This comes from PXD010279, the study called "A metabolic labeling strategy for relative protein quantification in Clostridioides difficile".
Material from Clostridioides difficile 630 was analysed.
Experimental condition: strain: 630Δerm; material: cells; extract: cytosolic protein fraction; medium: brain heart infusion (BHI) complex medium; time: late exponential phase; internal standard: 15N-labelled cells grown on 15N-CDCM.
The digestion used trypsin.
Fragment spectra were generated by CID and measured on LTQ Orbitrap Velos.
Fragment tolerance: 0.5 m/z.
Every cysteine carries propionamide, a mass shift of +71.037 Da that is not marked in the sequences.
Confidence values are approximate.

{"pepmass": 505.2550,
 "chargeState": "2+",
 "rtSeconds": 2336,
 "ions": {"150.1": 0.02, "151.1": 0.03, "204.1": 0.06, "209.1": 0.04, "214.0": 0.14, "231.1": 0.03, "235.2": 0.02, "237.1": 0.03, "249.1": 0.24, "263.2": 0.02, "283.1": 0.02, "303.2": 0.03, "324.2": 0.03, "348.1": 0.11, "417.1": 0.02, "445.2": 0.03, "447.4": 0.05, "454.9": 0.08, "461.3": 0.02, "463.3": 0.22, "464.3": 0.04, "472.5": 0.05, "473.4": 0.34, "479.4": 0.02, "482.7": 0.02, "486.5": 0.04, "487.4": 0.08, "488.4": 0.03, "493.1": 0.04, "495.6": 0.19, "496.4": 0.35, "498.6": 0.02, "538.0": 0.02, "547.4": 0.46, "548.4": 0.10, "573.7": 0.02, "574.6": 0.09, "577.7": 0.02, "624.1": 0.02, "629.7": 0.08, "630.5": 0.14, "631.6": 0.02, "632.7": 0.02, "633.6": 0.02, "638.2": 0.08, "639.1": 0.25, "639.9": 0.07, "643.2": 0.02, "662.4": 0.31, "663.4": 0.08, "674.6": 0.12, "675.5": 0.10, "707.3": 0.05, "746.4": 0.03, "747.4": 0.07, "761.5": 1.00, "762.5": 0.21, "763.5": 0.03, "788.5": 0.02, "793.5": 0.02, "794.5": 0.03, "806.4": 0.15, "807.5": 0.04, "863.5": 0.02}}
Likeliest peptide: TM(ox)VDPFVGK
Posterior probability: 99%
Lower-ranked matches: none
Modified residues: oxidation on M2
Molecular formula: C45H72N10O14S
Cleavages seen: 6 of 8
Taxon: Clostridioides difficile
Order not shown by the fragments: T1-M2, P5-F6
Explained peaks:
204.1 → y2
231.1 → b2-H2O
249.1 → b2
303.2 → y3
348.1 → b3
445.2 → b4-H2O
463.3 → b4
464.3 → b4 13C
496.4 → parent-H2O^2
547.4 → y5
548.4 → y5 13C
662.4 → y6
663.4 → y6 13C
707.3 → b6
761.5 → y7
762.5 → y7 13C
806.4 → b7
807.5 → b7 13C
863.5 → b8